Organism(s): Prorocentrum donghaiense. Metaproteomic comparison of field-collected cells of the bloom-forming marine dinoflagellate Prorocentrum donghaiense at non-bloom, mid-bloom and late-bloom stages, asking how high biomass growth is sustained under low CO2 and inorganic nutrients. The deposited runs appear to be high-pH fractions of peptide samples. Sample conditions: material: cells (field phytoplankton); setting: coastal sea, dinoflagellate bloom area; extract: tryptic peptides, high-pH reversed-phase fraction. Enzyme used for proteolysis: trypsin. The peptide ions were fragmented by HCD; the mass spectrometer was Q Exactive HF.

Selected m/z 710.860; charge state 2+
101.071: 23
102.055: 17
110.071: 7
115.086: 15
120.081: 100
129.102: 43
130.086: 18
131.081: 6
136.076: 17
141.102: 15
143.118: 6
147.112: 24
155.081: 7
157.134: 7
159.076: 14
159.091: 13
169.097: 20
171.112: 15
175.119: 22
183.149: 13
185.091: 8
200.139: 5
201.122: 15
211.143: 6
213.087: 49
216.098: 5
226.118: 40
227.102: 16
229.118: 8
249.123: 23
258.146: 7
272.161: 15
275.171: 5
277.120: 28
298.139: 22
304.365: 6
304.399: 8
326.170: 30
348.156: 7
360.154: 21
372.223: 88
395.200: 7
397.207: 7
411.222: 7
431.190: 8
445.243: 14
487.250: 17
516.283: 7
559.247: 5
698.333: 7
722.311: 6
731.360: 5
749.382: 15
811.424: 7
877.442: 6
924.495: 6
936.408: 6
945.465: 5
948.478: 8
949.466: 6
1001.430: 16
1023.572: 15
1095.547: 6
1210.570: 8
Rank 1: LPDFAQYVDPQK, very high, 99%
Mods: none; Calculated monoisotopic mass: 1419.7034 Da; Precursor neutral mass: 1419.705 Da
Interpreted peaks:
147.112	y1+
275.171	y2+
372.223	y3+
487.250	y4+
749.382	y6+
877.442	y7+
948.478	y8+
1095.547	y9+
1210.570	y10+
211.143	b2+
326.170	b3+
129.102	y1-H2O+
130.086	y1-NH3+
258.146	y2-NH3+
183.149	a2+
360.154	int PDF
431.190	int PDFA
559.247	int PDFAQ
722.311	int PDFAQY
101.071	imm. Q
120.081	imm. F
136.076	imm. Y
Looks chimeric with: APEVVLLASEYTK (2+, m/z 710.39): b2+ 169.097, b3+ 298.139, b4+ 397.207, y3+ 411.222, y6+ 698.333, y8+ 924.495, y9+ 1023.572